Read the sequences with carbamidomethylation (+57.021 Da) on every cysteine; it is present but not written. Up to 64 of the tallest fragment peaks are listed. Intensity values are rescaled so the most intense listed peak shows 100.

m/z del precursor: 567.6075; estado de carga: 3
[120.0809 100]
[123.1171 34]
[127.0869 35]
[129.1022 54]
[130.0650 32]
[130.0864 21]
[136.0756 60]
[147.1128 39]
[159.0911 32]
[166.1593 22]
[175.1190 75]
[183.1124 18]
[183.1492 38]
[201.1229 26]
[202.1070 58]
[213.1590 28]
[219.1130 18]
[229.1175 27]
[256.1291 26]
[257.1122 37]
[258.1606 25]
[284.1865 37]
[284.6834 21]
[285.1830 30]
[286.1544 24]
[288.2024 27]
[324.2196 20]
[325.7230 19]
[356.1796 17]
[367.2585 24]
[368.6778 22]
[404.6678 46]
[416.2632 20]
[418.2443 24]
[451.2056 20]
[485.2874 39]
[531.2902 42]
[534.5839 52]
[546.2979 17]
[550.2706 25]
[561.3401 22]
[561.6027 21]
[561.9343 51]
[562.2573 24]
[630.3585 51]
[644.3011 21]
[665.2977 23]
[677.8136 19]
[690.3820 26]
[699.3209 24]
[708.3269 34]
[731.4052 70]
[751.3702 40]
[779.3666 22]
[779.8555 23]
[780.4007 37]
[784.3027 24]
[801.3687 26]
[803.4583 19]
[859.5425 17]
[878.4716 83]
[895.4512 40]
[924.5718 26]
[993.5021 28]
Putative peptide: VWQLQDLSFQTAAR plus a calcium ion in place of two protons (+37.947 Da), site not determined
Estimated probability: 90%
Peak assignments: 120.08 is imm F | 159.09 is imm W | 175.12 is y1 | 258.16 is a2 | 286.15 is b2 | 418.24 is y4 | 534.58 is y13+++ | 546.30 is y5 | 561.60 is prec-H2O+++ | 561.93 is prec-NH3+++ | 644.30 is y11++ | 699.32 is y12-H2O++ | 708.33 is y12++ | 780.40 is y7 | 801.37 is y13++

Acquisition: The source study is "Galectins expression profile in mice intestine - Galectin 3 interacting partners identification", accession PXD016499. Source species: Mus musculus. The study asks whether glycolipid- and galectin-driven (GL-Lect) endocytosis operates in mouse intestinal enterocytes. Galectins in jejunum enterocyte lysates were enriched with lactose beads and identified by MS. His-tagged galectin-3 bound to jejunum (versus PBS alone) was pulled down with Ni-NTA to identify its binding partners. Conditions of this sample: strain: C57BL/6; material: jejunum enterocytes. The proteins underwent trypsin digestion. Method used for fragmentation: HCD.